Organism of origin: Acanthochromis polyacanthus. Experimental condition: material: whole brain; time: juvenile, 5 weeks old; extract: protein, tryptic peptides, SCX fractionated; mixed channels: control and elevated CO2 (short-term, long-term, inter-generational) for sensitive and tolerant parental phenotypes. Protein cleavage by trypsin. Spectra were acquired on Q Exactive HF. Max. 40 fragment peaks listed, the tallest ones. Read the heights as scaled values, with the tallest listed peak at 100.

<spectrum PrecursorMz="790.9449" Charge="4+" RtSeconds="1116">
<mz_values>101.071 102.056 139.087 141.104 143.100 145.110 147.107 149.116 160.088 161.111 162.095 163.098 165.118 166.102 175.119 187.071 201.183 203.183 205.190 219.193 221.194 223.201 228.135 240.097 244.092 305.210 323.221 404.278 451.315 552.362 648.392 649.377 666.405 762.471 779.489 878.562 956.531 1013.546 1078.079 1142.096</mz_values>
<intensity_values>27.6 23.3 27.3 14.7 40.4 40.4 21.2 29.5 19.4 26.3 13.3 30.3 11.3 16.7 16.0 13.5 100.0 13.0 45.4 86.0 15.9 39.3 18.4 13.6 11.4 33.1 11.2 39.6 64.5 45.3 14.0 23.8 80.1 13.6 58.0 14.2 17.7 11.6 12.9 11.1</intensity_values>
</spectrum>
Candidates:
- [+304.2054]-VTGK[+304.2054]NQVTATTSDGGEQVINTK[+304.2054], fairly high
Modified residues: an iTRAQ 8-plex tag on the N-terminus, an iTRAQ 8-plex tag on K4 and an iTRAQ 8-plex tag on K22
Molecular formula: C113[13C]21H230N37[15N]3O46
Matched intensity: 43%
Bond coverage: 9 of 21
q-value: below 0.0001
Stretches of unproven order: T2-D13
Peaks accounted for:
- imm(Q), 101.071
- imm(E), 102.056
- internal GGE, 244.092
- cleaved tag, 305.210
- b1, 404.278
- y1, 451.315
- y2, 552.362
- y3-H2O, 648.392
- y3-NH3, 649.377
- y3, 666.405
- y4-NH3, 762.471
- y4, 779.489
- y5, 878.562
- b13++, 956.531
- b15++, 1013.546
- b16++, 1078.079
- b17++, 1142.096